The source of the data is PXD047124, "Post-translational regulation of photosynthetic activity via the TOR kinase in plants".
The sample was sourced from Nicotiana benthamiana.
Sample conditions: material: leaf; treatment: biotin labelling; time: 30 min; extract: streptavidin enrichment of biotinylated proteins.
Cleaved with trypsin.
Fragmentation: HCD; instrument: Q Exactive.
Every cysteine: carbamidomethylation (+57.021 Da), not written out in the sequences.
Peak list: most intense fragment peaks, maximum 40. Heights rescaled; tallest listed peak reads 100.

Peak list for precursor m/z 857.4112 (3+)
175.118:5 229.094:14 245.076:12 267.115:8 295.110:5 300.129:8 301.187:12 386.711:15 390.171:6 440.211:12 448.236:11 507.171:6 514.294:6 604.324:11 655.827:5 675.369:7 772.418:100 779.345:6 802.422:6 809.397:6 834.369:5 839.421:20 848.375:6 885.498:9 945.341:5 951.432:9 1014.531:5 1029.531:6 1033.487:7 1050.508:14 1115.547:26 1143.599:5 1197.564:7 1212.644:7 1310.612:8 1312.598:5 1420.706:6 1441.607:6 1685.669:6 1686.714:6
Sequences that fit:
1) NNAGFPHNVVFDEDEIPAGVDVSK (0.99)
Chemical formula: C113H168N30O39 | Calculated monoisotopic mass: 2569.2085 Da | Precursor error: +1.3 ppm | Matched intensity: 60% | Backbone bonds with an ion: 12 of 23 | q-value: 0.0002
Assigned peaks: 448.236: y4; 604.324: y6; 675.369: y7; 772.418: y8; 386.711: y8^2; 885.498: y9; 1014.531: y10; 229.094: b2; 300.129: b3; 951.432: b9; 1050.508: b10; 1197.564: b11; 1312.598: b12; 834.369: b8-H2O; 1033.487: b10-NH3; 245.076: internal-DE; 440.211: internal-PAGVD; 507.171: internal-FDED